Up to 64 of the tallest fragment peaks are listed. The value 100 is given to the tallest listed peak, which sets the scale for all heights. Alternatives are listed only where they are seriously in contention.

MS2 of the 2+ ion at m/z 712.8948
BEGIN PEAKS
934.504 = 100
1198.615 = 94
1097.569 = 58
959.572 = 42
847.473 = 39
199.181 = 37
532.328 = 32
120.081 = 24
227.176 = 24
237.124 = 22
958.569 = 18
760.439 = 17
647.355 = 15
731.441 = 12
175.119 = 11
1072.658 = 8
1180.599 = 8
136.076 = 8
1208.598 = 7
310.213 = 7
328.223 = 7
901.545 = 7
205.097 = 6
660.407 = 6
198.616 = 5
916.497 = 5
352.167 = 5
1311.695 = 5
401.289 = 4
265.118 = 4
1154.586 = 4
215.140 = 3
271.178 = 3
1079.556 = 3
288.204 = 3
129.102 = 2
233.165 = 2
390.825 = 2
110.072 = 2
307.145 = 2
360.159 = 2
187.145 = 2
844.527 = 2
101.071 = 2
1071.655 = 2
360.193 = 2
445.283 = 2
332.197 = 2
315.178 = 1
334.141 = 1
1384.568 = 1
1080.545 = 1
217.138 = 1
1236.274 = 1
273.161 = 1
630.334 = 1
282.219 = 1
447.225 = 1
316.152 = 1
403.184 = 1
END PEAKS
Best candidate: LLTYSSLDMLLR
Chance of being right: 0.99
Modifications: none | Molecular formula: C64H109N15O19S | Theoretical neutral mass: 1423.7745 Da | Intensity explained: 75% | Bonds covered: 11 of 11 | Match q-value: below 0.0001 | Neutral mass: 1423.775 Da
Fragment annotation: 136.076: immonium Y; 175.119: y1; 187.145: int LT-CO; 199.181: a2; 215.140: int LT; 227.176: b2; 237.124: int TY-CO; 265.118: int TY; 271.178: y2-NH3; 288.204: y2; 310.213: b3-H2O; 316.152: int SLD; 328.223: b3; 360.159: int LDM; 401.289: y3; 403.184: int SSLD; 532.328: y4; 630.334: y5-NH3; 647.355: y5; 760.439: y6; 847.473: y7; 916.497: y8-H2O; 934.504: y8; 1079.556: y9-H2O; 1080.545: y9-NH3; 1097.569: y9; 1180.599: y10-H2O; 1198.615: y10; 1311.695: y11
Likely also present: FGFIGGIAGTIITR [z=2] - 205.097: b2; 352.167: b3; 660.407: y6; 731.441: y7; 844.527: y8; 901.545: y9; 958.569: y10; 1071.655: y11

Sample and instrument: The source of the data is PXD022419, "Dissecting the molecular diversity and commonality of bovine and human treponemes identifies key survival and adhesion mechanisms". The peptides result from digestion with trypsin. Tandem mass spectra were obtained on Q Exactive.